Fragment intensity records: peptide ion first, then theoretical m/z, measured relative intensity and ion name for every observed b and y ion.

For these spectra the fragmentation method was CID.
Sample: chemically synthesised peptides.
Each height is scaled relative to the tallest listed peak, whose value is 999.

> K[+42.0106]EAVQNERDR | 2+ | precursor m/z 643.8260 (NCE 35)
290.146 60 y2
300.155 120 b2
371.193 310 b3
409.199 20 y6^2+
446.247 70 y3
458.733 50 y7^2+
470.261 90 b4
494.252 999 y8^2+
499.257 10 b8^2+
556.770 10 b9^2+
558.773 90 y9^2+
575.290 20 y4
598.320 50 b5
689.333 20 y5
712.362 10 b6
817.391 20 y6
841.405 60 b7
916.460 10 y7
987.497 30 y8
997.506 70 b8
1112.533 829 b9

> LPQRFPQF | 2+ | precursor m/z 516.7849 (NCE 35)
166.086 110 y1
211.144 50 b2
294.145 40 y2
321.690 10 b5^2+
339.203 20 b3
370.216 40 b6^2+
391.198 160 y3
411.716 70 y6^2+
434.245 679 b7^2+
460.243 999 y7^2+
495.304 100 b4
538.266 40 y4
642.372 180 b5
694.367 60 y5
739.425 40 b6
822.426 160 y6
867.484 120 b7
919.478 30 y7

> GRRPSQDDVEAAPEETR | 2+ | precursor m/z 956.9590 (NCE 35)
276.167 46 y2
370.231 23 b3
405.209 70 y3
631.305 46 y5
641.810 23 b12^2+
682.374 46 b6
754.858 93 b14^2+
773.379 279 y7
797.401 697 b7
850.398 70 y15^2+
869.903 186 b16^2+
902.421 70 y8
912.428 302 b8
928.448 23 y16^2+
1001.490 511 y9
1011.497 23 b9
1116.517 999 y10
1140.539 139 b10
1231.544 46 y11
1282.613 23 b12
1508.709 93 b14
1543.687 70 y14
1637.751 46 b15

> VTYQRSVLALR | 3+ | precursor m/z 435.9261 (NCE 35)
201.123 90 b2
236.666 20 y4^2+
288.203 20 y2
359.240 70 y3
368.193 20 b6^2+
407.767 20 y7^2+
417.727 90 b7^2+
472.324 270 y4
474.269 40 b8^2+
553.327 999 y9^2+
603.851 160 y10^2+
735.378 10 b6

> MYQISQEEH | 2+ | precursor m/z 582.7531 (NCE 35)
285.119 40 y2
295.111 220 b2
315.130 20 y5^2+
414.162 110 y3
423.170 589 b3
435.701 170 y7^2+
517.233 170 y8^2+
536.254 330 b4
542.221 140 y4
623.286 70 b5
629.253 999 y5
742.337 709 y6
751.344 40 b6
870.395 480 y7
880.387 40 b7
1009.430 130 b8
1033.458 70 y8

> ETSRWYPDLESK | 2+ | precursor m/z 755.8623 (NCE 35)
234.145 202 y2
363.187 51 y3
474.231 76 b4
476.271 569 y4
574.772 38 b9^2+
591.298 38 y5
597.301 13 y9^2+
639.293 13 b10^2+
640.817 38 y10^2+
660.310 63 b5
682.810 25 b11^2+
688.351 519 y6
691.341 278 y11^2+
823.373 557 b6
851.415 76 y7
920.426 25 b7
1035.453 999 b8
1037.494 89 y8
1148.537 215 b9
1277.580 619 b10
1364.612 126 b11

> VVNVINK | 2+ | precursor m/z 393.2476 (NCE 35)
199.144 270 b2
261.156 30 y2
294.179 10 y5^2+
313.187 50 b3
343.713 20 y6^2+
374.240 100 y3
412.255 60 b4
473.308 60 y4
525.340 30 b5
587.351 999 y5
639.382 30 b6
686.420 50 y6

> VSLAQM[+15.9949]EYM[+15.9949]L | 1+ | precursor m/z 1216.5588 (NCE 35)
442.201 50 y3
499.287 20 b5
571.243 10 y4
646.323 80 b6
718.279 310 y5
775.365 300 b7
846.337 300 y6
917.374 290 y7
938.429 639 b8
1030.458 440 y8
1085.464 999 b9
1117.490 70 y9

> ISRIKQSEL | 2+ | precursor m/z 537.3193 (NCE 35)
201.123 20 b2
261.145 20 y2
299.705 20 b5^2+
348.177 40 y3
357.224 180 b3
363.735 100 b6^2+
407.251 80 b7^2+
437.261 90 y7^2+
470.309 170 b4
471.772 769 b8^2+
476.235 100 y4
480.777 999 y8^2+
598.404 509 b5
604.330 80 y5
717.414 90 y6
726.462 440 b6
813.494 120 b7
873.515 30 y7
942.537 50 b8
960.547 60 y8

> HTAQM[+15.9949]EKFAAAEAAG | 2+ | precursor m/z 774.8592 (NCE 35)
239.114 30 b2
347.156 10 y4
418.193 20 y5
438.210 30 b4
489.230 20 y6
495.229 10 b8^2+
530.748 20 b9^2+
556.258 10 y11^2+
560.267 20 y7
566.266 40 b10^2+
585.245 70 b5
601.785 130 b11^2+
666.306 290 b12^2+
701.825 709 b13^2+
706.330 30 y14^2+
707.336 10 y8
714.288 130 b6
737.343 999 b14^2+
835.431 20 y9
842.383 60 b7
989.451 30 b8
1060.488 90 b9
1111.509 10 y11
1131.525 90 b10
1202.562 60 b11
1310.604 70 y13

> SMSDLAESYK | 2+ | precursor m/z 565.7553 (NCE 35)
219.080 180 b2
306.112 30 b3
310.176 20 y2
397.208 90 y3
421.139 40 b4
456.719 30 y8^2+
522.239 40 y9^2+
526.251 130 y4
534.223 130 b5
597.288 220 y5
605.260 60 b6
710.372 70 y6
734.303 50 b7
821.335 10 b8
825.399 110 y7
912.431 999 y8
984.398 20 b9

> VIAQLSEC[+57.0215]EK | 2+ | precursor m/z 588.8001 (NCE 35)
213.160 200 b2
276.155 10 y2
284.197 70 b3
412.255 120 b4
436.186 100 y3
447.205 30 y7^2+
482.724 220 y8^2+
525.340 270 b5
539.266 40 y9^2+
565.229 170 y4
612.372 40 b6
652.261 719 y5
741.414 40 b7
765.345 460 y6
893.403 250 y7
901.445 20 b8
964.440 999 y8
1030.487 70 b9
1077.525 20 y9

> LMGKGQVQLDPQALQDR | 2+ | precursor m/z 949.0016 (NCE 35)
418.204 20 y3
531.289 20 y4
602.326 30 y5
615.328 30 b6
714.397 70 b7
730.384 10 y6
798.429 30 y14^2+
826.939 30 y15^2+
827.437 999 y7
842.455 30 b8
892.460 20 y16^2+
942.464 20 y8
955.539 20 b9
1055.548 60 y9
1070.566 470 b10
1167.619 20 b11
1183.607 110 y10
1282.675 60 y11
1295.678 20 b12
1366.715 10 b13
1410.734 20 y12
1467.755 70 y13
1479.799 20 b14
1722.884 30 b16

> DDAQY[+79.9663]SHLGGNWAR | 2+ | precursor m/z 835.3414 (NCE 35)
246.156 10 y2
302.098 30 b3
430.157 30 b4
432.235 80 y3
455.736 20 y8^2+
546.278 30 y4
603.300 150 y5
619.727 20 b11^2+
620.767 140 y10^2+
660.321 699 y6
673.187 120 b5
712.767 80 b12^2+
720.314 999 y12^2+
748.286 20 b13^2+
760.219 120 b6
773.405 280 y7
777.828 260 y13^2+
897.277 140 b7
910.464 390 y8
997.496 320 y9
1010.362 340 b8
1067.383 90 b9
1124.404 30 b10
1238.447 60 b11
1240.526 200 y10
1424.527 30 b12
1495.564 60 b13